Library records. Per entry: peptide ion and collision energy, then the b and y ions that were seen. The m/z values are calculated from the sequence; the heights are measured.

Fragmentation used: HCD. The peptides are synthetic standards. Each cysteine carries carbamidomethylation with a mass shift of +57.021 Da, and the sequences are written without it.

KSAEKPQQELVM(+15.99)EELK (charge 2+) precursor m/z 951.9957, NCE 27
260.197 11 y2
416.214 18 b4
544.309 89 b5
757.880 10 b13²⁺
822.401 27 b14²⁺
844.432 13 y14²⁺
878.943 38 b15²⁺
887.948 35 y15²⁺
1238.674 24 b11
1359.682 100 y11
1487.777 17 y12
1643.795 10 b14

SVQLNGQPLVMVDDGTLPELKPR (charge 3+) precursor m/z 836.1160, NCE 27
175.119 4 y1
187.108 28 b2
272.172 12 y2
315.166 52 b3
370.227 6 y6²⁺
428.250 11 b4
727.373 7 b7
735.885 9 y13²⁺
739.446 30 y6
785.419 8 y14²⁺
890.487 100 y16²⁺
983.027 25 y18²⁺
1010.599 13 y9
1040.049 37 y19²⁺
1096.591 45 y20²⁺
1160.620 10 y21²⁺
1240.653 13 y11
1339.722 9 y12
1470.762 17 y13

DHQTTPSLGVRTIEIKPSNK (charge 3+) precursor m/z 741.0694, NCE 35
147.113 13 y1
253.093 100 b2
261.156 11 y2
348.188 6 y3
381.152 22 b3
445.241 49 y4
482.199 4 b4
573.336 4 y5
583.247 3 b5
686.420 2 y6
768.394 3 b14²⁺
819.981 14 y15²⁺
824.936 1 b15²⁺
870.504 6 y16²⁺
921.028 14 y17²⁺
985.057 10 y18²⁺

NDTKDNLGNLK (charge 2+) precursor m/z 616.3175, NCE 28
147.113 16 y1
230.077 23 b2
260.197 11 y2
331.125 10 b3
374.240 3 y3
429.701 1 b8²⁺
431.261 16 y4
451.259 9 y8²⁺
459.220 1 b4
486.723 5 b9²⁺
501.783 100 y9²⁺
543.265 3 b10²⁺
544.345 5 y5
559.296 22 y10²⁺
574.247 7 b5
658.388 15 y6
688.290 4 b6
773.415 49 y7
801.374 5 b7
858.395 4 b8
901.510 24 y8
972.438 10 b9
1002.558 19 y9
1085.522 8 b10
1117.585 1 y10

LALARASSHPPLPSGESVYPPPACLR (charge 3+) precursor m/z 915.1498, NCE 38
175.119 9 y1
185.128 7 b2
288.203 3 y2
298.213 2 b3
308.665 3 y5²⁺
357.192 11 y6²⁺
405.718 8 y7²⁺
448.234 2 y3
454.259 27 b9²⁺
502.785 13 b10²⁺
519.271 2 y4
525.351 5 b5
551.312 6 b11²⁺
596.388 2 b6
607.854 17 b12²⁺
616.324 13 y5
683.420 3 b7
699.896 1 b14²⁺
713.376 29 y6
728.407 2 b15²⁺
765.375 8 y14²⁺
770.452 21 b8
792.928 7 b16²⁺
810.429 85 y7
836.444 12 b17²⁺
885.979 4 b18²⁺
907.511 100 b9
918.969 15 y17²⁺
973.492 26 y8
1004.564 2 b10
1072.561 5 y9
1159.593 12 y10
1214.700 8 b12
1288.635 3 y11
1345.657 5 y12
1432.689 5 y13
1529.742 30 y14
1642.826 2 y15
1739.879 4 y16

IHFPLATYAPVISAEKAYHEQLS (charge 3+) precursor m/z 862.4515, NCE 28
106.050 1 y1
110.071 12 imm. H
219.134 3 y2
251.150 100 b2
398.219 97 b3
472.255 3 b8²⁺
476.235 2 y4
488.248 1 y8²⁺
495.271 1 b4
507.774 5 b9²⁺
556.300 4 b10²⁺
605.835 2 b11²⁺
608.355 2 b5
613.294 9 y5
631.804 3 y11²⁺
679.393 5 b6
688.346 3 y12²⁺
776.357 5 y6
780.440 4 b7
786.407 8 y14²⁺
805.932 2 b15²⁺
821.925 3 y15²⁺
847.394 6 y7
903.457 3 y16²⁺
943.504 5 b8
953.981 3 y17²⁺
975.489 5 y8
989.499 4 y18²⁺
1014.541 14 b9
1046.042 2 y19²⁺
1055.560 3 b19²⁺
1094.568 18 y20²⁺
1104.532 5 y9
1168.102 11 y21²⁺
1175.569 4 y10
1210.662 4 b11
1236.632 2 y22²⁺
1262.601 14 y11
1375.685 7 y12
1474.754 1 y13
1571.806 26 y14
1642.844 7 y15
1805.907 2 y16

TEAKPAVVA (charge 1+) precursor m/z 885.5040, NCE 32
231.098 85 b2
302.135 59 b3
456.282 100 y5
527.282 21 b5
584.377 26 y6
598.320 24 b6
697.388 50 b7
796.456 39 b8

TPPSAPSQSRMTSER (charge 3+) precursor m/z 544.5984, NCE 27
175.119 1 y1
199.108 12 b2
296.160 1 b3
454.230 1 b5
589.783 6 y10²⁺
625.301 4 y11²⁺
668.817 9 y12²⁺
717.344 100 y13²⁺
765.870 1 y14²⁺
766.373 1 b8

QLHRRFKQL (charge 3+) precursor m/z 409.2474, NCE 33
132.102 50 y1
419.743 40 b6²⁺
483.791 100 b7²⁺
492.796 42 y7²⁺
547.820 53 b8²⁺

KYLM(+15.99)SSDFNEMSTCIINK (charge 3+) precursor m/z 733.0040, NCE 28
147.113 19 y1
244.166 3 y4²⁺
261.156 33 y2
374.240 23 y3
418.221 10 y7²⁺
487.324 10 y4
551.747 6 b9²⁺
552.285 11 b4
605.284 4 y10²⁺
616.269 35 b10²⁺
639.317 4 b5
647.354 23 y5
726.349 4 b6
748.402 30 y6
835.434 100 y7
841.376 27 b7
966.475 46 y8
988.444 35 b8
1095.517 13 y9
1102.487 16 b9
1231.530 29 b10

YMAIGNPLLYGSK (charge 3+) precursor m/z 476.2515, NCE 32
147.113 41 y1
234.145 11 y2
284.160 5 y5²⁺
291.166 30 y3
295.111 44 b2
366.148 44 b3
389.229 42 y7²⁺
454.230 85 y4
479.232 14 b4
531.303 9 y10²⁺
536.254 12 b5
567.314 97 y5
650.297 100 b6
680.398 10 y6
747.349 17 b7
777.451 24 y7
860.433 9 b8
948.515 8 y9

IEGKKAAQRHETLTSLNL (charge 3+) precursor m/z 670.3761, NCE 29
132.102 38 y1
243.134 25 b2
246.145 57 y2
300.155 5 b3
428.250 5 b4
560.323 6 b10²⁺
624.844 15 b11²⁺
675.368 31 b12²⁺
731.910 53 b13²⁺
761.440 13 y7
782.434 56 b14²⁺
825.950 100 b15²⁺
882.492 89 b16²⁺
939.513 72 b17²⁺

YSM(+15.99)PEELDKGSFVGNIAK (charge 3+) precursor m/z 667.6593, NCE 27
147.113 3 y1
218.150 5 y2
251.103 7 b2
301.187 1 y6²⁺
331.234 1 y3
374.721 1 y7²⁺
398.138 10 b3
445.277 1 y4
446.748 1 y9²⁺
495.191 1 b4
502.298 7 y5
510.795 3 y10²⁺
568.309 2 y11²⁺
601.367 4 y6
624.233 1 b5
624.851 3 y12²⁺
689.372 5 y13²⁺
700.806 1 b12²⁺
748.435 3 y7
750.340 1 b13²⁺
753.276 1 b6
753.894 4 y14²⁺
778.851 1 b14²⁺
802.420 100 y15²⁺
835.467 2 y8
835.872 1 b15²⁺
866.360 1 b7
875.938 15 y16²⁺
892.489 7 y9
919.454 13 y17²⁺
981.387 1 b8
1020.584 2 y10
1135.611 2 y11
1248.695 1 y12
1253.535 1 b11
1377.737 1 y13
1506.780 1 y14
1603.833 1 y15